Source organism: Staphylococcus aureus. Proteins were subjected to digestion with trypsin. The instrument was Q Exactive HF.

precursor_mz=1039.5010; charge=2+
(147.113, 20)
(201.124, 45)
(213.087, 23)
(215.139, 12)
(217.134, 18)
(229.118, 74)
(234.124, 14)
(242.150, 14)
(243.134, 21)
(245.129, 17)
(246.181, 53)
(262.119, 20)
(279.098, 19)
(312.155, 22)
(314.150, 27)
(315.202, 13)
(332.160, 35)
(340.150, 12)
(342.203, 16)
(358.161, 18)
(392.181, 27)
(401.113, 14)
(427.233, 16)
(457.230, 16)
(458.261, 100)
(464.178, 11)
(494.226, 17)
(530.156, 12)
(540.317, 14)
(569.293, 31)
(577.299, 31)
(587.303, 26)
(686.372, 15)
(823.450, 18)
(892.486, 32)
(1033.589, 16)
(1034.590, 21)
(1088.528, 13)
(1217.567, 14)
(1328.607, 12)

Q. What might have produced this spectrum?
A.
1) VELDYLQEC(+57.02)ELVEPDVK 99%

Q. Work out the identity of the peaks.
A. 147.113 y1 | 201.124 a2 | 213.087 internal PD | 215.139 internal EL-CO | 229.118 b2 | 242.150 internal LQ | 243.134 internal EL | 246.181 y2 | 279.098 internal DY | 312.155 internal PDV | 340.150 internal ELD-H2O | 342.203 b3 | 358.161 internal ELD | 392.181 internal LDY | 457.230 b4 | 458.261 y4 | 569.293 y5-H2O | 587.303 y5 | 686.372 y6 | 1088.528 y9 | 1217.567 y10 | 1328.607 y11-NH3